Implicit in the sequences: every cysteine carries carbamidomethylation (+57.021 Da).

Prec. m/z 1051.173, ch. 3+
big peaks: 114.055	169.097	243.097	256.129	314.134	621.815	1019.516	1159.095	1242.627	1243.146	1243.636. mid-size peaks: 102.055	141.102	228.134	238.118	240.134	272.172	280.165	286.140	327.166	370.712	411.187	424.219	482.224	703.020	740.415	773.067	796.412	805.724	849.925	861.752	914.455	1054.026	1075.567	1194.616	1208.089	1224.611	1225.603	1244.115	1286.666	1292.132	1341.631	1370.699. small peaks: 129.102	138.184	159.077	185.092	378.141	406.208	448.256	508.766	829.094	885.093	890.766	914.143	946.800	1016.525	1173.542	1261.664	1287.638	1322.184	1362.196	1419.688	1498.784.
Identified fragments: 102.055 is immonium E | 114.055 is b1 | 141.102 is int(AP-CO) | 159.077 is int(AS) | 169.097 is int(AP) | 185.092 is int(SP) | 238.118 is int(PAS-H2O) | 240.134 is int(APA) | 243.097 is b2 | 256.129 is int(PAS) | 272.172 is y2 | 286.140 is a3 | 314.134 is b3 | 327.166 is int(APAS) | 370.712 is y6^2 | 378.141 is int(PLS(+79.97)) | 411.187 is b4 | 424.219 is int(PASPA) | 482.224 is b5 | 508.766 is y8^2 | 621.815 is y10^2 | 740.415 is y6 | 849.925 is y14^2 | 914.455 is y15^2 | 946.800 is y25^3 | 1016.525 is y8 | 1019.516 is y17^2 | 1054.026 is y18-H3PO4^2 | 1159.095 is y20-H3PO4^2 | 1194.616 is y21-H3PO4^2 | 1208.089 is y20^2 | 1224.611 is y10-H2O | 1225.603 is y10-NH3 | 1242.627 is y10 | 1243.146 is y22-H3PO4^2 | 1243.636 is y10+i | 1286.666 is y23-H3PO4^2 | 1292.132 is y22^2 | 1322.184 is y24-H3PO4^2 | 1370.699 is y25-H3PO4^2 | 1419.688 is y25^2
Peptide matches:
#1 (+42.01)-AEAPASPAPLS(+79.97)PLEVELDPEFEPQSRPR (confident)
Molecular formula: C136H212N35O49P
Cleavages seen: 14 of 27
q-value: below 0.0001
Precursor neutral mass: 3150.497 Da

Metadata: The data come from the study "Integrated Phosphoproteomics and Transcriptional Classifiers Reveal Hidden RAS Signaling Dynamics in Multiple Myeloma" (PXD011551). Sample: Homo sapiens. The sample: health: multiple myeloma; strain: MM.1S; extract: phosphopeptide enrichment (Fe3+-IMAC). The protease used was trypsin. The instrument was Q Exactive Plus, and the fragmentation method was HCD.